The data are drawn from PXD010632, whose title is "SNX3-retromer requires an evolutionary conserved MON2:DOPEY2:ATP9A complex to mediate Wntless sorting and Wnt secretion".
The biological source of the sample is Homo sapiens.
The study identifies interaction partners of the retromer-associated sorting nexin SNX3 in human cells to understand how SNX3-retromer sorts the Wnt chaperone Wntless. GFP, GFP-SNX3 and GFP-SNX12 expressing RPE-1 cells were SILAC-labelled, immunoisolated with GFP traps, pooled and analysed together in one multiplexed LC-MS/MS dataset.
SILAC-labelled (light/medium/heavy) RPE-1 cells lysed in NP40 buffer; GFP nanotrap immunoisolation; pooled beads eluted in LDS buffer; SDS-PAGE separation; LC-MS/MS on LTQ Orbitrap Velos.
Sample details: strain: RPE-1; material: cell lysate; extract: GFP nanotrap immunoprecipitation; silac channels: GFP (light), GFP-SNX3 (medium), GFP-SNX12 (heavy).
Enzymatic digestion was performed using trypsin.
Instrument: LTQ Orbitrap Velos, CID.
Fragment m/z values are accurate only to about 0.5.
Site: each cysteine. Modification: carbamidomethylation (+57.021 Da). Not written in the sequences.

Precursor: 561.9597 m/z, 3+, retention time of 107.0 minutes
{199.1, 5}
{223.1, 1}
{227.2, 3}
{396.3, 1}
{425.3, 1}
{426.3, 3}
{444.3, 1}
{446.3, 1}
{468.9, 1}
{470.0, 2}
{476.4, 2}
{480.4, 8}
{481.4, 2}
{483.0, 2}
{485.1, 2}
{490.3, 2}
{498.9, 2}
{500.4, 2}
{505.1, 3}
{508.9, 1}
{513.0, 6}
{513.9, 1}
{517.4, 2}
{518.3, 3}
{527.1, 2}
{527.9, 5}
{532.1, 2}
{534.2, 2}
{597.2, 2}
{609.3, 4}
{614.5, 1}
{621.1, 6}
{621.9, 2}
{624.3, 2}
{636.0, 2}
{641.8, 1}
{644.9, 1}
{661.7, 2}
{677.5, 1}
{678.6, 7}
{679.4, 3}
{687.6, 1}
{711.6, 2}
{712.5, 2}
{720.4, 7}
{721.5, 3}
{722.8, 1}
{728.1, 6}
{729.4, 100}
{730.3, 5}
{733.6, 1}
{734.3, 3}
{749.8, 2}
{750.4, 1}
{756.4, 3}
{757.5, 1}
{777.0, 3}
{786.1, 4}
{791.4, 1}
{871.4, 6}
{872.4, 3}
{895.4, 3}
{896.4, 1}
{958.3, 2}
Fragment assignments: 426.3 -> y4, 729.4 -> y13^2+, 786.1 -> y14^2+ +I, 227.2 -> b2 +LI, 480.4 -> y13-H2O^3+, 199.1 -> a2
Putative IDs:
* LITDTDSFLHDAGLR[+10.0083] (prob. 0.99)
Modifications: a heavy SILAC label on R15 | Molecular formula: C67[13C]6H116N16[15N]4O25 | Theoretical neutral mass: 1682.8503 Da | Protein: Microtubule cross-linking factor 1 (MTCL1, Q9Y4B5) | Species: Homo sapiens